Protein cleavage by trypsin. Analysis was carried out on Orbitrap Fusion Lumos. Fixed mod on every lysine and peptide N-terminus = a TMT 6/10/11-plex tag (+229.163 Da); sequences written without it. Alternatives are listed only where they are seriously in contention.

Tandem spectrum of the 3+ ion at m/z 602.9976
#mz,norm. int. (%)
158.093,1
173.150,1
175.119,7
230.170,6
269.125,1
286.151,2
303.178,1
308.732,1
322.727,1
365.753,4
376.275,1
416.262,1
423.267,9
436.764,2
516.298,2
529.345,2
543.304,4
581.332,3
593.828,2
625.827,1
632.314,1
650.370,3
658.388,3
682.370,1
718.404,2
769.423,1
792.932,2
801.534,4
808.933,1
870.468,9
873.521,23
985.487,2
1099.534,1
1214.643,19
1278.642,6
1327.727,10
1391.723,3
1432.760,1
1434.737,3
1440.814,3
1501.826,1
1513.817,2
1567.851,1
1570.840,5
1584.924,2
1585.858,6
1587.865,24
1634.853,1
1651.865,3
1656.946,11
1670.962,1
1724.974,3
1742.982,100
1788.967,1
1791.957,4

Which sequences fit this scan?
GKNDM[Oxidation]EEIIQR - 99%

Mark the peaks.
158.09 -> y1-17, 175.12 -> y1, 230.17 -> tag ion, 286.15 -> y2-17, 303.18 -> y2, 322.73 -> b2^2, 416.26 -> y3, 529.35 -> y4, 658.39 -> y5, 769.42 -> y6-18, 870.47 -> y7-64, 873.52 -> b4, 1099.53 -> y9-64, 1214.64 -> b7-64, 1278.64 -> b7, 1327.73 -> b8-64, 1391.72 -> b8, 1440.81 -> b9-64

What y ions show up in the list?
y1, y2, y3, y4 and y5.

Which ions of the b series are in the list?
b2, b4, b7 and b8.